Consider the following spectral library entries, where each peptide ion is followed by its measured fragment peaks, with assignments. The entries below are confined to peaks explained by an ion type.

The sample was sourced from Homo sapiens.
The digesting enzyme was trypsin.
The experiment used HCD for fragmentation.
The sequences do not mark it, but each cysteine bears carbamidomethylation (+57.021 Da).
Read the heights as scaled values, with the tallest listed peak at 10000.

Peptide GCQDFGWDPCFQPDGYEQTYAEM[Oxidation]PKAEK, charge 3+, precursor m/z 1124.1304
m/z 120.0807; rel 1790; annotation F immonium
m/z 133.0430; rel 2083; annotation C(cam) immonium
m/z 136.0759; rel 1414; annotation Y immonium
m/z 159.0919; rel 2446; annotation W immonium
m/z 190.0646; rel 1510; annotation a_2
m/z 218.0596; rel 6445; annotation b_2
m/z 226.1551; rel 2815; annotation PK internal
m/z 230.0956; rel 1997; annotation PC-CO internal
m/z 235.1076; rel 1320; annotation YA internal
m/z 244.0926; rel 2607; annotation QD internal
m/z 258.0909; rel 8438; annotation PC internal
m/z 270.1089; rel 1661; annotation PDG internal
m/z 276.1351; rel 1504; annotation FQ internal
m/z 289.0966; rel 1315; annotation CQ internal
m/z 346.1183; rel 1539; annotation b_3
m/z 347.1930; rel 2810; annotation y_3
m/z 359.1350; rel 1533; annotation GWD internal
m/z 373.1183; rel 2815; annotation DPC internal
m/z 404.1236; rel 1721; annotation CQD internal
m/z 405.1580; rel 3574; annotation PCF internal
m/z 433.1716; rel 1378; annotation PDGY internal
m/z 436.1646; rel 2136; annotation CFQ internal
m/z 461.1445; rel 4797; annotation b_4
m/z 506.2007; rel 1772; annotation DFGW internal
m/z 520.1873; rel 1533; annotation DPCF internal
m/z 533.2176; rel 7329; annotation PCFQ internal
m/z 572.3397; rel 10000; annotation y_5
m/z 580.2164; rel 1542; annotation a_5
m/z 608.2130; rel 2042; annotation b_5
m/z 655.3761; rel 1981; annotation y_6-CH4SO
m/z 665.2339; rel 1610; annotation b_6
m/z 690.2739; rel 2091; annotation PDGYEQ internal
m/z 719.3774; rel 2201; annotation y_6
m/z 745.2948; rel 1494; annotation PCFQPD internal
m/z 784.4217; rel 1219; annotation y_7-CH4SO
m/z 848.4187; rel 2432; annotation y_7
m/z 851.3145; rel 1948; annotation b_7
m/z 855.4586; rel 2715; annotation y_8-CH4SO
m/z 919.4574; rel 3499; annotation y_8
m/z 936.9202; rel 1785; annotation y_16++
m/z 1018.5189; rel 1622; annotation y_9-CH4SO
m/z 1082.5168; rel 2539; annotation y_9
m/z 1119.5713; rel 1345; annotation y_10-CH4SO
m/z 1171.0260; rel 1722; annotation y_20-CH4SO++
m/z 1183.5680; rel 2644; annotation y_10
m/z 1203.0258; rel 2844; annotation y_20++
m/z 1247.6208; rel 1573; annotation y_11-CH4SO
m/z 1311.6278; rel 1772; annotation y_11
m/z 1376.6753; rel 1263; annotation y_12-CH4SO
m/z 1440.6774; rel 1293; annotation y_12
m/z 1660.7408; rel 1600; annotation y_14
m/z 1808.8252; rel 4771; annotation y_16-CH4SO
m/z 1872.8302; rel 4497; annotation y_16
Confidence: confident

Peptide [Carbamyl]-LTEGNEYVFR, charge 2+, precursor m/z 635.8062
m/z 120.0807; rel 4278; annotation F immonium
m/z 129.1021; rel 10000; annotation a_1
m/z 136.0757; rel 5441; annotation Y immonium
m/z 157.0973; rel 1972; annotation b_1
m/z 158.0926; rel 1368; annotation y_1-NH3
m/z 172.0720; rel 2249; annotation GN internal
m/z 175.1191; rel 6921; annotation y_1
m/z 213.0870; rel 1602; annotation TE-H2O internal
m/z 231.0976; rel 1282; annotation TE internal
m/z 240.1350; rel 1342; annotation b_2-H2O
m/z 258.1450; rel 1937; annotation b_2
m/z 305.1605; rel 1031; annotation y_2-NH3
m/z 322.1878; rel 2095; annotation y_2
m/z 421.2553; rel 2253; annotation y_3
m/z 584.3177; rel 2664; annotation y_4
m/z 713.3622; rel 1449; annotation y_5
m/z 827.4067; rel 2048; annotation y_6
m/z 867.4001; rel 758; annotation y_7-NH3
m/z 884.4250; rel 7959; annotation y_7
m/z 1013.4692; rel 4178; annotation y_8
m/z 1114.5175; rel 3372; annotation y_9
Confidence: confident

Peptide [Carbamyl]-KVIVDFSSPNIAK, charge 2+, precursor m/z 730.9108
m/z 120.0814; rel 2957; annotation F immonium
m/z 129.1026; rel 4232; annotation y_1-H2O
m/z 130.0869; rel 1049; annotation y_1-NH3
m/z 144.1130; rel 4742; annotation a_1
m/z 147.1131; rel 2616; annotation y_1
m/z 157.1340; rel 704; annotation IA-CO internal
m/z 185.1289; rel 651; annotation IA internal
m/z 185.1653; rel 2295; annotation VI-CO internal
m/z 200.1396; rel 1107; annotation y_2-H2O
m/z 201.1232; rel 1030; annotation y_2-NH3
m/z 212.1028; rel 1062; annotation PN internal
m/z 213.1614; rel 1627; annotation VI internal
m/z 218.1501; rel 2081; annotation y_2
m/z 228.1342; rel 799; annotation NI internal
m/z 243.1817; rel 6801; annotation a_2
m/z 254.1502; rel 7009; annotation b_2-NH3
m/z 271.1767; rel 8232; annotation b_2
m/z 325.1876; rel 1972; annotation PNI internal
m/z 328.1882; rel 796; annotation IVD internal
m/z 367.2337; rel 3718; annotation b_3-NH3
m/z 384.2614; rel 3829; annotation b_3
m/z 412.2197; rel 777; annotation SPNI internal
m/z 542.3282; rel 4291; annotation y_5
m/z 629.3594; rel 1116; annotation y_6
m/z 716.3926; rel 2310; annotation y_7
m/z 863.4707; rel 3533; annotation y_8
m/z 978.4873; rel 10000; annotation y_9
m/z 1077.5625; rel 8649; annotation y_10
m/z 1190.6429; rel 7701; annotation y_11
Confidence: probable
Runners-up: K[Carbamyl]VIVDFSSPNIAK (unlikely)

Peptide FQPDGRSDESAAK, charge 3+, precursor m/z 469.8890
m/z 120.0812; rel 10000; annotation F immonium
m/z 129.1025; rel 2527; annotation y_1-H2O
m/z 130.0865; rel 1547; annotation y_1-NH3
m/z 147.1130; rel 2339; annotation y_1
m/z 200.1397; rel 235; annotation y_2-H2O
m/z 201.1236; rel 360; annotation y_2-NH3
m/z 213.0870; rel 193; annotation PD internal
m/z 218.1502; rel 1333; annotation y_2
m/z 248.1402; rel 267; annotation a_2
m/z 259.1082; rel 1489; annotation b_2-NH3
m/z 276.1339; rel 2346; annotation b_2
m/z 289.1869; rel 232; annotation y_3
m/z 342.1663; rel 1986; annotation b_6-H2O++
m/z 376.2197; rel 543; annotation y_4
m/z 416.1888; rel 228; annotation DGRS internal
m/z 460.7251; rel 432; annotation y_9++
m/z 505.2624; rel 472; annotation y_5
m/z 566.7650; rel 743; annotation y_11++
m/z 628.2698; rel 558; annotation PDGRSD internal
m/z 707.3260; rel 226; annotation y_7
Confidence: confident